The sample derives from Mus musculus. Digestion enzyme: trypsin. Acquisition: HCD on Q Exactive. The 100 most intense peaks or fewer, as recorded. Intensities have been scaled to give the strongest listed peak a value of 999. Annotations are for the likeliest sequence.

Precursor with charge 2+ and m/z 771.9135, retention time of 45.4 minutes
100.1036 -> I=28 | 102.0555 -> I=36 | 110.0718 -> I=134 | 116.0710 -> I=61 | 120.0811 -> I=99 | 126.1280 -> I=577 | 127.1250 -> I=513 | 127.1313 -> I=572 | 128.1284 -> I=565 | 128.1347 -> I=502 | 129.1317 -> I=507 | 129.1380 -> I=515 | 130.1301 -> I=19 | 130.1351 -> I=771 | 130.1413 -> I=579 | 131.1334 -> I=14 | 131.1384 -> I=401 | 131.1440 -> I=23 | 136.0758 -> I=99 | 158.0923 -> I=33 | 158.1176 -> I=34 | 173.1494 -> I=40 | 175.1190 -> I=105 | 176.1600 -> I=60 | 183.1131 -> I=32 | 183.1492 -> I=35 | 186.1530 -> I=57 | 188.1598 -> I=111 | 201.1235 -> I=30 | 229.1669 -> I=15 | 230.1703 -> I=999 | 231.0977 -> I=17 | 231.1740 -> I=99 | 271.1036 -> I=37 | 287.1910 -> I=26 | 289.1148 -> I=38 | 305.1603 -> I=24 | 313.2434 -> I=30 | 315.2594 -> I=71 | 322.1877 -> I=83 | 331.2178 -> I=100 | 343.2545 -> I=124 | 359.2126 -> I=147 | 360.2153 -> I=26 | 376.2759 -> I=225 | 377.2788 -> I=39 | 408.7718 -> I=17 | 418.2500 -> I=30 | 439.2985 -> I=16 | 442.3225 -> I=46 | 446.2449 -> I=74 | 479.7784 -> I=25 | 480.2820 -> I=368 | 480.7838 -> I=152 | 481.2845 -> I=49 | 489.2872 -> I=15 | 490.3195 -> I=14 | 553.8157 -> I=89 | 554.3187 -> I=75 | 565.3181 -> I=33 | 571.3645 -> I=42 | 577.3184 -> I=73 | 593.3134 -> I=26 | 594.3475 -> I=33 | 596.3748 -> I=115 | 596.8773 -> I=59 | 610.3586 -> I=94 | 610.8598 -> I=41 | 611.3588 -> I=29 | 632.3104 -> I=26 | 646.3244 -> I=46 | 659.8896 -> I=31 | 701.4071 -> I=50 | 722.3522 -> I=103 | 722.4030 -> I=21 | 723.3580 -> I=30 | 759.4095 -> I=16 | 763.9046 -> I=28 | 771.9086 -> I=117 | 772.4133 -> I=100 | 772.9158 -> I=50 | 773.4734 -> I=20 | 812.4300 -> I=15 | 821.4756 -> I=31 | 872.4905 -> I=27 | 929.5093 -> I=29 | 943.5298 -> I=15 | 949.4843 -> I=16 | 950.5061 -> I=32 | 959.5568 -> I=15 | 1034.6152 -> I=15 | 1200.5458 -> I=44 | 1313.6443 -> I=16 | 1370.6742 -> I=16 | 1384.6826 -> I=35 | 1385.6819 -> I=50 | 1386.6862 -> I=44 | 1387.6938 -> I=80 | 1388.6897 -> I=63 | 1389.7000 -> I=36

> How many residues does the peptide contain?
The peptide has 8 residues.

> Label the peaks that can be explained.
376.2759  y1
594.3475  y2
722.4030  y3
821.4756  y4
950.5061  y5
359.2126  b1
446.2449  b2
593.3134  b3
722.3522  b4
949.4843  b6
577.3184  y2-NH3
331.2178  a1
418.2500  a2
565.3181  a3
771.9086  parent(2+)
102.0555  imm. E
120.0811  imm. F
230.1703  tag ion
126.1280  reporter
127.1250  reporter
127.1313  reporter
128.1284  reporter
128.1347  reporter
129.1317  reporter
129.1380  reporter
130.1301  reporter
130.1351  reporter
130.1413  reporter
131.1334  reporter
131.1384  reporter
131.1440  reporter
231.1740  tag ion 13C
360.2153  b1 13C
377.2788  y1 13C
723.3580  b4 13C
772.4133  parent(2+) 13C
772.9158  parent(2+) 13C2

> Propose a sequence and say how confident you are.
[TMT6plex]-ESFEVQW[Dioxidation]K[TMT6plex]
Chance of being right: 0.90
Lower-ranked matches: none close

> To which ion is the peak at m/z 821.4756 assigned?
The annotation at m/z 821.4756 is y4, which stands for the last 4 residues (VQWK), charge 1+.